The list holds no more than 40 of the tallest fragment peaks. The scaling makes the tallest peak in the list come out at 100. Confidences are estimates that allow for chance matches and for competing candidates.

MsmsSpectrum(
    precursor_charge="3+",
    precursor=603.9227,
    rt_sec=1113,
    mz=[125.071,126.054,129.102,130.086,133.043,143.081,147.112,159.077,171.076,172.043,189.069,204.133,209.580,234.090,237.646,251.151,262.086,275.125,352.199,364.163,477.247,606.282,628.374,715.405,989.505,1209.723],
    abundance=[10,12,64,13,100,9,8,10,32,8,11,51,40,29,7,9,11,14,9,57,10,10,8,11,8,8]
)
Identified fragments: 147.112 (y1 +K), 204.133 (y2 +G), 364.163 (y3 +C[+57.0215]), 477.247 (y4 +I), 262.086 (b2 +C[+57.0215]T), 129.102 (y1-H2O), 130.086 (y1-NH3), 133.043 (a1), 234.090 (a2), 251.151 (internal LH), 352.199 (internal TLH)
Best hit: C[+57.0215]TTLHTC[+57.0215]ESNEIC[+57.0215]GK
ID confidence: strong
Theoretical neutral mass: 1808.7492 Da
Neutral mass: 1808.746 Da
Stretches of unproven order: C1-T2, T3-E11

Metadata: Material from Hemiscolopendra marginata was analysed. Sample details: material: whole venom; treatment: spiked with E. coli protein standards. Digestion of the proteins employed trypsin. The experiment used Q Exactive as its mass spectrometer.